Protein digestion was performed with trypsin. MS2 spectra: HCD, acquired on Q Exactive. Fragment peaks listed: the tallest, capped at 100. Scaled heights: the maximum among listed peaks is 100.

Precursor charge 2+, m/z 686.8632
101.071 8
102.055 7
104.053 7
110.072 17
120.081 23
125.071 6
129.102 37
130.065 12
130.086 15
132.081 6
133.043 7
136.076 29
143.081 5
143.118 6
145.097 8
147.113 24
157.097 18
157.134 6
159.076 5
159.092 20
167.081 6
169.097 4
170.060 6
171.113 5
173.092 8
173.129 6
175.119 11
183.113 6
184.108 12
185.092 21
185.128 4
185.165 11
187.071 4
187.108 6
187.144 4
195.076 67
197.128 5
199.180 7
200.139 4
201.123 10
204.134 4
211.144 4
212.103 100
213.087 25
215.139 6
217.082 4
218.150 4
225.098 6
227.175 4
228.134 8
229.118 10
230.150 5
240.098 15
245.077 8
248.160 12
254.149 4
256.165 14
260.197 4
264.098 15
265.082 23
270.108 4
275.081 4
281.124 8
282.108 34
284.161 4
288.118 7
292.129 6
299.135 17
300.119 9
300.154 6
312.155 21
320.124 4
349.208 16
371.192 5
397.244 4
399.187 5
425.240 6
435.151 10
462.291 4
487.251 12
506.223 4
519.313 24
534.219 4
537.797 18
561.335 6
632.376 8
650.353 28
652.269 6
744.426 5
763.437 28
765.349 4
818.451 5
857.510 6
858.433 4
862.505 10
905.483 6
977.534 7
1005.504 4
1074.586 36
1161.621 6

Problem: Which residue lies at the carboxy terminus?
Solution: Lysine [K].

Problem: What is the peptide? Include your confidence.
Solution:
* NPSPDVIMGLTTK (0.99)

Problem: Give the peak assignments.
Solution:
- b2, 212.103
- b2-NH3, 195.076
- y1-H2O, 129.102
- y10, 1074.586
- b3-NH3, 282.108
- y7, 763.437
- y6, 650.353
- internal-PD, 213.087
- y1, 147.113
- y5, 519.313
- internal-PS, 185.092
- internal-PDV, 312.155
- internal-PS-CO, 157.097
- y10^2, 537.797
- b3, 299.135
- y3, 349.208
- y1-NH3, 130.086
- a2, 184.108
- y2, 248.160
- y8, 862.505
- internal-SPD, 300.119
- b3-H2O, 281.124
- M immonium, 104.053
- y9, 977.534
- internal-GL-CO, 143.118
- internal-PDVI, 425.240
- y11, 1161.621
- internal-LT, 215.139
- internal-PS-H2O, 167.081
- internal-GL, 171.113
- internal-LT-H2O, 197.128
- internal-SPDV, 399.187
- y2-H2O, 230.150
- y4, 462.291
- internal-LT-CO, 187.144